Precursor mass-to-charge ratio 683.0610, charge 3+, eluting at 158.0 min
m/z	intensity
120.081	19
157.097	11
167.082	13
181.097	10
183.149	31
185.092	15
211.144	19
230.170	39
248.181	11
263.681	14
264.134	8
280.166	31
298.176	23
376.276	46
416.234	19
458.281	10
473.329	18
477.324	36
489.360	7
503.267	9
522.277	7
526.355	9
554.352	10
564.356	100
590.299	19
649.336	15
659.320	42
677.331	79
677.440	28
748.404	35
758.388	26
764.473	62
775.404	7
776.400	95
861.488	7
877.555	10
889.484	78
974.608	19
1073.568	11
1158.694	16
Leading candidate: [TMT6plex]-ADSSSVLPSPLSISTK[TMT6plex] - near certain, 99%
Monoisotopic mass: 2046.1614 Da
Error: -0.1 ppm
Backbone bonds with an ion: 13 of 15
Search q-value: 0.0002
From protein: TBC1 domain family member 9B (TBC1D9B, Q66K14)
Location: 355-370
Observed mass: 2046.161 Da
Assigned peaks:
376.28  y1
477.32  y2
564.36  y3
677.44  y4
764.47  y5
877.56  y6
974.61  y7
1158.69  y9
416.23  b2
503.27  b3
590.30  b4
677.33  b5
776.40  b6
889.48  b7
1073.57  b9
659.32  b5-H2O
758.39  b6-H2O
649.34  a5
748.40  a6
861.49  a7
157.10  internal-PS-CO
167.08  internal-PS-H2O
183.15  internal-LP-CO
185.09  internal-PS
211.14  internal-LP
280.17  internal-LPS-H2O
298.18  internal-LPS
230.17  intact tag

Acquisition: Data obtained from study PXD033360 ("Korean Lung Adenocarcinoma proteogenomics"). Derived from Homo sapiens. Conditions of this sample: material: lung tissue; clinical group: never-smoker lung adenocarcinoma without EGFR or ALK alteration; extract: tryptic peptides, high-pH reversed-phase fraction, global proteome; fraction: 9. Digestion enzyme: trypsin. Data were collected with HCD fragmentation on Q Exactive.